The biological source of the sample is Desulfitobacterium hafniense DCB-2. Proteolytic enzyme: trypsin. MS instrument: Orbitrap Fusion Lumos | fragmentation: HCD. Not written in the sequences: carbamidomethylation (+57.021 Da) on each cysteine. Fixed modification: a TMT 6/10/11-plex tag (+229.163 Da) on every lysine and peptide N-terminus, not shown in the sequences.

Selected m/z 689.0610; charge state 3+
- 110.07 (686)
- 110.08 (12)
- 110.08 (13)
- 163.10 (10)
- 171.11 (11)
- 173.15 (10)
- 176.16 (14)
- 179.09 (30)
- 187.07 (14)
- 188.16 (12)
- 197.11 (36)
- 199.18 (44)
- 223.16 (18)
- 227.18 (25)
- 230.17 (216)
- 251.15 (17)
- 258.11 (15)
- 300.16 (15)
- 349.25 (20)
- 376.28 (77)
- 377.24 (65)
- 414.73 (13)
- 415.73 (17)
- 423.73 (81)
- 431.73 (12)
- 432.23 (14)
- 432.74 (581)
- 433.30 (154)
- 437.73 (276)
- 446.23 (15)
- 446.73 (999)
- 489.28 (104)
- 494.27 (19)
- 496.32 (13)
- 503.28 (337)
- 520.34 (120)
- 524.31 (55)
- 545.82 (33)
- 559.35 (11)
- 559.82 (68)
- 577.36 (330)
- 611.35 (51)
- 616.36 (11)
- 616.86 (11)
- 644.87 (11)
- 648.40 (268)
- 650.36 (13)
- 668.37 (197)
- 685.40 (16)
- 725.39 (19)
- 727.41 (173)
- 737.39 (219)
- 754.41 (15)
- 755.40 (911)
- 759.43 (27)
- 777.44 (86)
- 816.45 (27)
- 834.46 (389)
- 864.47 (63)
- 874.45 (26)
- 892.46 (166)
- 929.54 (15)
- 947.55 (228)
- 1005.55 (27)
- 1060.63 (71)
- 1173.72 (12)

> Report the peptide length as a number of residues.
16 residues.

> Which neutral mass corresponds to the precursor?
The expression (m/z − 1.00728) × 3 evaluates to 2064.161 Da.

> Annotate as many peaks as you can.
m/z 376.28: y1 +K
m/z 433.30: y2 +G
m/z 520.34: y3 +S
m/z 577.36: y4 +G
m/z 648.40: y5 +A
m/z 777.44: y6 +E
m/z 834.46: y7 +G
m/z 947.55: y8 +L
m/z 1060.63: y9 +I
m/z 1173.72: y10 +L
m/z 377.24: b1 +F
m/z 524.31: b2 +F
m/z 611.35: b3 +S
m/z 668.37: b4 +G
m/z 755.40: b5 +S
m/z 892.46: b6 +H
m/z 446.73: b6²⁺
m/z 1005.55: b7 +L
m/z 503.28: b7²⁺
m/z 559.82: b8²⁺ +I
m/z 616.36: b9²⁺ +L
m/z 644.87: b10²⁺ +G
m/z 559.35: y4-H2O
m/z 759.43: y6-H2O
m/z 816.45: y7-H2O
m/z 929.54: y8-H2O
m/z 650.36: b4-H2O
m/z 737.39: b5-H2O
m/z 874.45: b6-H2O
m/z 437.73: b6-H2O²⁺
m/z 494.27: b7-H2O²⁺
m/z 349.25: a1
m/z 496.32: a2
m/z 727.41: a5
m/z 864.47: a6
m/z 171.11: int. LG
m/z 187.07: int. GE
m/z 199.18: int. LI-CO
m/z 223.16: int. HL-CO
m/z 227.18: int. LI
m/z 251.15: int. HL
m/z 258.11: int. GEA
m/z 300.16: int. LGE
m/z 110.07: H immonium
m/z 230.17: whole tag
m/z 616.86: b9²⁺ iso1

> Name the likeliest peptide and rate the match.
FFSGSHLILGEAGSGK [0.99]